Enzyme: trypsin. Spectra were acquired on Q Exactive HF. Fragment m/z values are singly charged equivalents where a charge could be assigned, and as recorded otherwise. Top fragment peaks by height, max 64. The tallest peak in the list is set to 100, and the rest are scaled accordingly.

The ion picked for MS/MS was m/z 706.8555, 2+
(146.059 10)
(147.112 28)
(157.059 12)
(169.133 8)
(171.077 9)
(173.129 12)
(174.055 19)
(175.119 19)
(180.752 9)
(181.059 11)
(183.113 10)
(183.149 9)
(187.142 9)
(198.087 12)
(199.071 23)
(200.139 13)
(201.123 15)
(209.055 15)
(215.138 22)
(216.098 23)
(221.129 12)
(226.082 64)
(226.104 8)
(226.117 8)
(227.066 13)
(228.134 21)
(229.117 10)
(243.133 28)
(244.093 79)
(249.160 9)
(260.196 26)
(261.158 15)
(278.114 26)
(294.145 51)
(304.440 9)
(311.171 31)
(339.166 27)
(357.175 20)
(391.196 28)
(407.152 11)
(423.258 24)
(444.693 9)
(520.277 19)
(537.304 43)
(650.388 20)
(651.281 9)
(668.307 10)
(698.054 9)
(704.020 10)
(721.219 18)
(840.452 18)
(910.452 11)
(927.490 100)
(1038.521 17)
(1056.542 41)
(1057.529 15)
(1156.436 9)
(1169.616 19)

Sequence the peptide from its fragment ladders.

The precursor m/z of 706.8555 at charge 2+ translates to a neutral mass of 1411.696 Da.

Reading the y ions from the C-terminus, with water plus a proton (19.018) as the start:
y1 147.112: +128.094 = K
y2 260.196: +113.084 = L/I
y3 423.258: +163.062 = Y
y4 537.304: +114.046 = N
y5 650.388: +113.084 = L/I
y6 840.452: +190.064 = W(+3.99)
y7 927.490: +87.038 = S
y8 1056.542: +129.052 = E
y9 1169.616: +113.074 = L/I
The whole peptide (MH+) lies 243.09 above the last y ion, matching tentatively D + Q, or E + N, or G + W, order unknown

The b ions, taken from the N-terminus, build up from a proton (1.007):
b2 244.093: +243.086 = tentatively D + Q, or E + N, or G + W, order unknown
b3 357.175: +113.082 = L/I

What the steps support is [243.086 Da]LESW[+3.9949]LNYLK; they leave the rest open. Read L as L or I.

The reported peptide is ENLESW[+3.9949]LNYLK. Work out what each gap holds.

Gap 243.086 -> EN (243.086)
Peptide mass: 1411.698 Da (calculated).

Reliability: 0.90
Peak labels:
  927.490 y7
  244.093 b2
  226.082 b2-H2O
  537.304 y4
  1056.542 y8
  391.196 internal SW[+3.9949]L
  147.112 y1
  243.133 internal LE
  339.166 b3-H2O
  260.196 y2
  278.114 internal SW[+3.9949]
  423.258 y3
  216.098 a2
  215.138 internal LE-CO
  228.134 internal NL
  357.175 b3
  650.388 y5
  520.277 y4-NH3
  1169.616 y9
  840.452 y6
  1038.521 y8-H2O
  227.066 b2-NH3
  200.139 internal NL-CO
  407.152 internal ESW[+3.9949]